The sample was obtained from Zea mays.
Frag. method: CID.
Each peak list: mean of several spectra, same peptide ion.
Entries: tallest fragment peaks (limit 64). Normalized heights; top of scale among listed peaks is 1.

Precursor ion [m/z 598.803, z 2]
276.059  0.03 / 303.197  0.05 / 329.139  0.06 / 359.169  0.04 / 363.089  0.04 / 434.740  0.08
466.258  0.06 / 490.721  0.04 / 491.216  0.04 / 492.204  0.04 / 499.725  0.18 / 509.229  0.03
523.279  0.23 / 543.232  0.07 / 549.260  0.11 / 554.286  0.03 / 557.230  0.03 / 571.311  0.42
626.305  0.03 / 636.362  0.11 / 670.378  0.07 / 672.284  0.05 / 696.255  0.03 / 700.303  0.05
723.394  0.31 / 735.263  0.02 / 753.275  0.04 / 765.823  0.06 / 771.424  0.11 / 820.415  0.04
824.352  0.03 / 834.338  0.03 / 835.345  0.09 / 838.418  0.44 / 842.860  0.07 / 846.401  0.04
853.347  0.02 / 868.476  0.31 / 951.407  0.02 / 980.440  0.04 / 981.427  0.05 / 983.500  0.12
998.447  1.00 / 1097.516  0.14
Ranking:
* VVC[+57.0215]DSLGYGVK (0.99)
Elemental formula: C52H85N13O17S; Monoisotopic mass: 1195.5907 Da; Explained intensity: 61%; Order not fixed by the main ion series: V10-K11
Fragment matches:
ion	m/z
y_3	303.197
y_4	466.258
y_5	523.279
y_6	636.362
y_7	723.394
y_8	838.418
y_9	998.447
y_9++	499.725
y_10	1097.516
y_10++	549.260
b_3	359.169
b_9	951.407
y_8-H2O	820.415
y_9-H2O	980.440
y_9-NH3	981.427
y_9-H2O++	490.721
y_9-NH3++	491.216
int(C[+57.0215]D)	276.059
int(C[+57.0215]DS)	363.089